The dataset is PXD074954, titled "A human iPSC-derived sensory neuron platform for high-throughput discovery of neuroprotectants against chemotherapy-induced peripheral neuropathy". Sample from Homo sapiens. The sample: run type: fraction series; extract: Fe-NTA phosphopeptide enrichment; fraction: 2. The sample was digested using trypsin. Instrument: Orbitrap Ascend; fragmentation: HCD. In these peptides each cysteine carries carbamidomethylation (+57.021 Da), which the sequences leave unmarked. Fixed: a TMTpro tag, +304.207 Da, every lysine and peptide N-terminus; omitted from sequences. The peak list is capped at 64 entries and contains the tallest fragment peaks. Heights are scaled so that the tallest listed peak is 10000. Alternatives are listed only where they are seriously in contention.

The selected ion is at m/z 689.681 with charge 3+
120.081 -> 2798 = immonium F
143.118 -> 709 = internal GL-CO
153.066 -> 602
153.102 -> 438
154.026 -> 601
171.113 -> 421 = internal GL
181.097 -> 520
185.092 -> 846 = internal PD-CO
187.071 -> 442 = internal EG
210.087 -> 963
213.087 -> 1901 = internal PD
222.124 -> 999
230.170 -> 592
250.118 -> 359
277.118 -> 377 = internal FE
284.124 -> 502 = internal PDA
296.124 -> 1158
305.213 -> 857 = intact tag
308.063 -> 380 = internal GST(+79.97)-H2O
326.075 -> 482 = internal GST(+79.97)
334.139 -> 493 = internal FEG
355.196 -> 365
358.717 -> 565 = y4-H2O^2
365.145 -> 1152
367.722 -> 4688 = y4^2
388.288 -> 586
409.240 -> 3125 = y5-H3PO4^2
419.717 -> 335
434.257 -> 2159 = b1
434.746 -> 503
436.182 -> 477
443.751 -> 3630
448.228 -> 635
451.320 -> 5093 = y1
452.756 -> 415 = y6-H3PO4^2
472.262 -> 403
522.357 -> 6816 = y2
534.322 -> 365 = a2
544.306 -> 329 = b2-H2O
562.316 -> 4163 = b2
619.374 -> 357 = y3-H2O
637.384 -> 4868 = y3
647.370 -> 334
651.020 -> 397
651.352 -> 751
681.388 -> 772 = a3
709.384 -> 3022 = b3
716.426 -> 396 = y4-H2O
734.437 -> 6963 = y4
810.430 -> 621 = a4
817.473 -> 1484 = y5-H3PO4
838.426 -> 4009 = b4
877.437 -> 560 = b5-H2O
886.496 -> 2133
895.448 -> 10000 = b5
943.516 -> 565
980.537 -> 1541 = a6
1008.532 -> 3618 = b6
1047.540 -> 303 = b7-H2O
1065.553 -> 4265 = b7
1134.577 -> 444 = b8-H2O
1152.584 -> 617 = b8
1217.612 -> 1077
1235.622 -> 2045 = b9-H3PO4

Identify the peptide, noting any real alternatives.
- EQFEGLGST(+79.97)PDAK, very high

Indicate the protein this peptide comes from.
E3 ubiquitin-protein ligase RNF169 (RNF169, Q8NCN4), residues 546 to 558.

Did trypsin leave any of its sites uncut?
Zero.

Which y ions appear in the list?
y1, y2, y3 and y4.

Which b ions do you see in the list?
b1, b2, b3, b4, b5, b6, b7 and b8.